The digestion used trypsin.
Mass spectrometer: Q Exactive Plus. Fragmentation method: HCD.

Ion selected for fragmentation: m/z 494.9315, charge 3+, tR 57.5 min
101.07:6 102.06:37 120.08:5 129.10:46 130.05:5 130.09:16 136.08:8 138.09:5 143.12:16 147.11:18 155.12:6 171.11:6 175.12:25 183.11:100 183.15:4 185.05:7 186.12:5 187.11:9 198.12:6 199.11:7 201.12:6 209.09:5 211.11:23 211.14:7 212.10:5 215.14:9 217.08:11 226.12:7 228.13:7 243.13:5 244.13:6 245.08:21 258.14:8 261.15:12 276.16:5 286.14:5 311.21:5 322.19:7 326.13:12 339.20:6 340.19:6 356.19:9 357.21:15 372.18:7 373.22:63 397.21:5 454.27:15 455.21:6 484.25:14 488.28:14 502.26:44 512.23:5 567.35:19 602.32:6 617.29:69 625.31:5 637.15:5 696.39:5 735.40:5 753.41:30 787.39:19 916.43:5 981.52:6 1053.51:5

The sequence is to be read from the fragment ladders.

The 3+ precursor ion, m/z 494.9315, has neutral mass 1481.773 Da.

y series, C-terminal end first, starting from the mass of water plus a proton (19.018):
y1 175.12: +156.10 = R
y3 373.22: +198.10 = a gap that could be P + T
y4 502.26: +129.04 = E
y5 617.29: +115.03 = D
y7 787.39: +170.10 = a gap that could be A + V, or G + L/I
y8 916.43: +129.04 = E
From the last y ion up to MH+: 566.35 = unidentified residues

From the N-terminus, the b series, with one proton (1.007) as its origin:
b 357.21: +356.20 = unidentified residues
b 454.27: +97.06 = P
b 567.35: +113.08 = L/I
b 696.39: +129.04 = E
b 753.41: +57.02 = G
b 981.52: +228.11 = a gap that could be D + L/I, or E + V, or M + P

b 753.41 plus y 617.29 differs from the neutral mass plus two protons by 113.09 = L/I

Combined: [356.20]PLEGLDE[198.10]R. These steps give only the mass of each gap. L is written for L/I.

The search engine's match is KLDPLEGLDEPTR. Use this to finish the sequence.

Gap 356.20 -> KLD (356.206)
Gap 198.10 -> PT (198.100)
Whole peptide: calculated 1481.773 Da, measured 1481.773.

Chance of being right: 0.98
Labelled peaks: 175.12 (y1) | 373.22 (y3) | 187.11 (y3 2+) | 502.26 (y4) | 617.29 (y5) | 787.39 (y7) | 916.43 (y8) | 357.21 (b3) | 454.27 (b4) | 567.35 (b5) | 696.39 (b6) | 753.41 (b7) | 981.52 (b9) | 356.19 (y3-NH3) | 484.25 (y4-H2O) | 339.20 (b3-H2O) | 340.19 (b3-NH3) | 735.40 (b7-H2O) | 143.12 (GL-CO internal) | 171.11 (GL internal) | 183.15 (PL-CO internal) | 199.11 (PT internal) | 211.14 (PL internal) | 215.14 (LE-CO internal) | 217.08 (DE-CO internal) | 243.13 (LE internal) | 245.08 (DE internal) | 286.14 (GLD internal) | 397.21 (PLEG internal) | 455.21 (DPLE internal) | 625.31 (PLEGLD internal) | 102.06 (imm E)